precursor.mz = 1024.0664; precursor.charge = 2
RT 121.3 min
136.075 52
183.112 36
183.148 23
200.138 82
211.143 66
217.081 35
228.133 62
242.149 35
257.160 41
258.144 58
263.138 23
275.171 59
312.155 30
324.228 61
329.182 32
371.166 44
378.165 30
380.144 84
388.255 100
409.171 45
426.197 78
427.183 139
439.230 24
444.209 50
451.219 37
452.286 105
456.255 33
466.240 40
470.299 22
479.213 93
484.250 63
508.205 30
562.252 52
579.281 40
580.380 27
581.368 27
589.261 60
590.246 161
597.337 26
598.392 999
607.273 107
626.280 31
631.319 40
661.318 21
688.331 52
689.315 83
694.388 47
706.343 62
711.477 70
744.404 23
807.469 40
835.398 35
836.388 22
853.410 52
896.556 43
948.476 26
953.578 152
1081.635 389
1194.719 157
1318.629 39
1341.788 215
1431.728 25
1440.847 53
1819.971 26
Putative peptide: QVTDYVFIGAGGGAIPLLQK (prob. 0.99)
Modified residues: none; Elemental formula: C95H151N23O27; Error: +1.6 ppm; Intensity explained: 85%; Backbone bonds with an ion: 13 of 19; Protein: Probable malate:quinone oxidoreductase 2 (mqo2, P65424); Protein positions: 235-254; Precursor neutral mass: 2046.118 Da; Order taken from the database: Q1-V2, G9-A10, G12-A14, P16-L17, Q19-K20
Peak assignments: 136.075 = immonium Y, 183.148 = IP-28 internal, 200.138 = a(2), 211.143 = IP internal, 217.081 = TD internal, 228.133 = b(2), 242.149 = LQ internal, 257.160 = y(2)-18, 258.144 = y(2)-17, 263.138 = YV internal, 275.171 = y(2), 312.155 = b(3)-17, 324.228 = IPL internal, 329.182 = b(3), 378.165 = DYV internal, 380.144 = TDY internal, 388.255 = y(3), 426.197 = b(4)-18, 427.183 = b(4)-17, 444.209 = b(4), 452.286 = PLLQ internal, 479.213 = VTDY internal, 579.281 = a(5), 581.368 = y(5)-17, 589.261 = b(5)-18, 590.246 = b(5)-17, 598.392 = y(5), 607.273 = b(5), 688.331 = b(6)-18, 689.315 = b(6)-17, 706.343 = b(6), 711.477 = y(6), 835.398 = b(7)-18, 836.388 = b(7)-17, 853.410 = b(7), 896.556 = y(9), 948.476 = b(8)-18, 953.578 = y(10), 1081.635 = y(12), 1194.719 = y(13), 1341.788 = y(14), 1431.728 = b(15)-18, 1440.847 = y(15)

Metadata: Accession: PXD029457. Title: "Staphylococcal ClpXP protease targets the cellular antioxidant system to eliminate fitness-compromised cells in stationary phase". Sample species: Staphylococcus aureus. Cleavage enzyme: trypsin. Analysis was carried out on Orbitrap Fusion Lumos.